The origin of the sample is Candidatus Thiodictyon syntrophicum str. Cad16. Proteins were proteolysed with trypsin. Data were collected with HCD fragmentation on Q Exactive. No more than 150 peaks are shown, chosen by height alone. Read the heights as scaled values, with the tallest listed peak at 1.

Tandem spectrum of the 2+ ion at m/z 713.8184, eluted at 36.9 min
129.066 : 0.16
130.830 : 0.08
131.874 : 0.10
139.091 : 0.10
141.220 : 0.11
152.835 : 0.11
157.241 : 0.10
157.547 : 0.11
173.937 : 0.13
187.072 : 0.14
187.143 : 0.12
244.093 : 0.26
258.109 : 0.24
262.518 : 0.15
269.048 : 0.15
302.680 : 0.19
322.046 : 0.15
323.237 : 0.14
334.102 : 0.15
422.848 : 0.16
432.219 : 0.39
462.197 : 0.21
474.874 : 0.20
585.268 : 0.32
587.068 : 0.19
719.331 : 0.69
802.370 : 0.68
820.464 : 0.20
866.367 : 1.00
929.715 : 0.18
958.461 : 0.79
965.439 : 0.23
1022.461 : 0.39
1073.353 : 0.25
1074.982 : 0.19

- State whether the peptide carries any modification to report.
  The answer is yes: oxidation on M7.

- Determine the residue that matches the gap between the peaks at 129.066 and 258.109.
  The match is glutamate (E): gap 129.043, residue mass 129.043.

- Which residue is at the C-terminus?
  Residue: arginine (R).

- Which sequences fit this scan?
  AGEFGVM[Oxidation]TADAEGR
Assignment confidence: 0.99
Could also be: n/a

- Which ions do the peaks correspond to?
  b2 129.066
internal GE 187.072
b3 258.109
y4 432.219
b5 462.197
y11²⁺ 585.268
y7 719.331
y8-CH4SO 802.370
y8 866.367
y10-CH4SO 958.461
y9 965.439
y10 1022.461

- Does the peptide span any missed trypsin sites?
  No.

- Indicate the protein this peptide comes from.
  Glucose-1-phosphate adenylyltransferase (glgC, A0A2K8U2K0), residues 171 to 184.

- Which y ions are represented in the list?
  y4, y7, y8, y9, y10 and y11.